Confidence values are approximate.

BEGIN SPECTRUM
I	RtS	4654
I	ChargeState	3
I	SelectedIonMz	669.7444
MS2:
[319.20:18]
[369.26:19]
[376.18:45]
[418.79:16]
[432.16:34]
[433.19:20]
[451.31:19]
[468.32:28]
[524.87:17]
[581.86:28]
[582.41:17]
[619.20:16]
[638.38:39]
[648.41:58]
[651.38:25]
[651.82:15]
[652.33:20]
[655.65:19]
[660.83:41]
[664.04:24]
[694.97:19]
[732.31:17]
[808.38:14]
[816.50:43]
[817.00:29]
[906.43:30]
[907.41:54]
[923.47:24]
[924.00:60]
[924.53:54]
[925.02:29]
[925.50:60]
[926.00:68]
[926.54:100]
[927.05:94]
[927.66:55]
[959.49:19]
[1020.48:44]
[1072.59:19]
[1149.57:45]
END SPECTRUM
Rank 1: [+304.2071]-K[+304.2071]VVLNILQDSNR - 0.99
Modified residues: a TMTpro tag on the N-terminus and a TMTpro tag on K1
Formula: C76[13C]14H157N21[15N]4O25
Monoisotopic mass: 2006.2134 Da
Precursor error: -1.0 ppm
Share of listed intensity explained: 25%
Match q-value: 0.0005
Residues whose order the peaks leave open: Q8-D9, S10-R12
Annotation: 376.18 is y_3 +SNR, 619.20 is y_5 +QD, 732.31 is y_6 +L, 959.49 is y_8 +NI, 1072.59 is y_9 +L, 369.26 is b_1^2 +[+304.2071]-K[+304.2071], 418.79 is b_2^2 +V, 468.32 is b_3^2 +V, 524.87 is b_4^2 +L, 581.86 is b_5^2 +N, 638.38 is b_6^2 +I, 694.97 is b_7^2 +L, 816.50 is b_9^2 +QD, 664.04 is prec-H2O^3

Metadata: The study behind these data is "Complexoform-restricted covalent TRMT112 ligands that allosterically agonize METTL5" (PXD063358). Sample species: Homo sapiens. Experimental condition: strain: Ramos; material: cells; extract: streptavidin enrichment of probe-labelled proteins (protein-directed ABPP); method: TMT multiplex, MS3, Orbitrap; multiplexed conditions: DMSO or competitors FWG-1A, FWG-1B, FWG-2A, FWG-2B (50 µM, 3 h) followed by alkyne probes FWG-3A, FWG-3B, FWG-4A, FWG-4B (10 µM, 1 h); fraction: 01. Proteins were cut into peptides with trypsin. The spectra were recorded with CID fragmentation. Fragment tolerance: 0.5 m/z.